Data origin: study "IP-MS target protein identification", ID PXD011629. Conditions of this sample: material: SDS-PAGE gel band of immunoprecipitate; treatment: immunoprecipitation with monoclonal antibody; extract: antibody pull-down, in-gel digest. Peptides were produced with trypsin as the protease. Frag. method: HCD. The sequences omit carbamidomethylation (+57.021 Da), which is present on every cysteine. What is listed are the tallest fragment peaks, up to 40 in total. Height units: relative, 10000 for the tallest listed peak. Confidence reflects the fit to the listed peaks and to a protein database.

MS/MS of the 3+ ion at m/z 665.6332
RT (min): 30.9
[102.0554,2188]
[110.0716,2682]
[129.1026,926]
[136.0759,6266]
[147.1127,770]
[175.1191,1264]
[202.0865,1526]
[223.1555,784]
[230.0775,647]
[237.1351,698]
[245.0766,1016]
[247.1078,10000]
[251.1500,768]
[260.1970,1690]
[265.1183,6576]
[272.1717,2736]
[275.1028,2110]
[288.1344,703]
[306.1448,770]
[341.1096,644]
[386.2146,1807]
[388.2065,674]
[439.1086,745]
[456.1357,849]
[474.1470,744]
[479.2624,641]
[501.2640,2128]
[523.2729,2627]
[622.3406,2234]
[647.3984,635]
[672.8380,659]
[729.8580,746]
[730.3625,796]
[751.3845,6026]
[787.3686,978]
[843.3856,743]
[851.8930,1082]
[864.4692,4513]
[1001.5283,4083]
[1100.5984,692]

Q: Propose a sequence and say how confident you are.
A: EYEDNDEVHIEVHNPR
Match confidence: 0.99
Other candidates: none found

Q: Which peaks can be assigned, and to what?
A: y1 at 175.12; y2 at 272.17; y3 at 386.21; y4 at 523.27; y5 at 622.34; y6 at 751.38; y7 at 864.47; y8 at 1001.53; y8++ at 501.26; y9 at 1100.60; y11++ at 672.84; y12++ at 729.86; y13++ at 787.37; y14++ at 851.89; y14-NH3++ at 843.39; b2-H2O at 275.10; a1 at 102.06; a2 at 265.12; internal HI-CO at 223.16; internal DN at 230.08; internal VH at 237.14; internal ED at 245.08; internal HI at 251.15; internal EDND at 474.15; internal EVHI at 479.26; imm. H at 110.07; imm. Y at 136.08; y12++ iso1 at 730.36